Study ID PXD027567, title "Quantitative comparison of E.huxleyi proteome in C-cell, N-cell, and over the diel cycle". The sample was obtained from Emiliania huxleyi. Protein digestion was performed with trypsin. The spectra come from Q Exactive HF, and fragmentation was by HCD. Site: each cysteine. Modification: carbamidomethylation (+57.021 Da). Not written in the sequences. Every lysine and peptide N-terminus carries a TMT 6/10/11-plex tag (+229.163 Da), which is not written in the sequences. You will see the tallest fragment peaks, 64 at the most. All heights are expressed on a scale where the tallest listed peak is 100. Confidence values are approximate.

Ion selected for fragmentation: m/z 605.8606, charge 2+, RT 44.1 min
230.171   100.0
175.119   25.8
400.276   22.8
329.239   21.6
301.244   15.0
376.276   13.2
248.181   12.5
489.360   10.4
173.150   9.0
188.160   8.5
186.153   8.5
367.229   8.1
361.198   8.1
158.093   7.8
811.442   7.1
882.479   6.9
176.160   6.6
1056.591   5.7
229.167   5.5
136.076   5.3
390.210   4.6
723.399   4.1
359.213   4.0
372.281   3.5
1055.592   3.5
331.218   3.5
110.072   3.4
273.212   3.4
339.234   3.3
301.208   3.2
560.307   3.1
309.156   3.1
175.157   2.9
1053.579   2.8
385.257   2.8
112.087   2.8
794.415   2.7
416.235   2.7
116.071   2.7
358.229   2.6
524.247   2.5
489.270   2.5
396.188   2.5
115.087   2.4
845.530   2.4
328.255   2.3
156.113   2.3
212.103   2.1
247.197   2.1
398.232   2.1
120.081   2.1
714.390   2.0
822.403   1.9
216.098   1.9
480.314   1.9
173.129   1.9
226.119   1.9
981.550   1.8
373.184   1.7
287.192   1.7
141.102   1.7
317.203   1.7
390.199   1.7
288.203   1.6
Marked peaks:
| m/z | ion |
|---|---|
| 175.119 | y1 +R |
| 288.203 | y2 +L |
| 714.390 | y6 |
| 811.442 | y7 +P |
| 882.479 | y8 +A |
| 329.239 | b1 +V |
| 400.276 | b2 +A |
| 158.093 | y1-NH3 |
| 794.415 | y7-NH3 |
| 301.244 | a1 |
| 372.281 | a2 |
| 309.156 | int(PPN) |
| 396.188 | int(PPNS) |
| 524.247 | int(PPNSQ) |
| 112.087 | immonium R-NH3 |
| 230.171 | whole tag |
Best hit: VAPPNSQLR (99%)
Theoretical neutral mass: 1209.7033 Da; Mass error: +2.8 ppm; Share of listed intensity explained: 54%; Precursor neutral mass: 1209.707 Da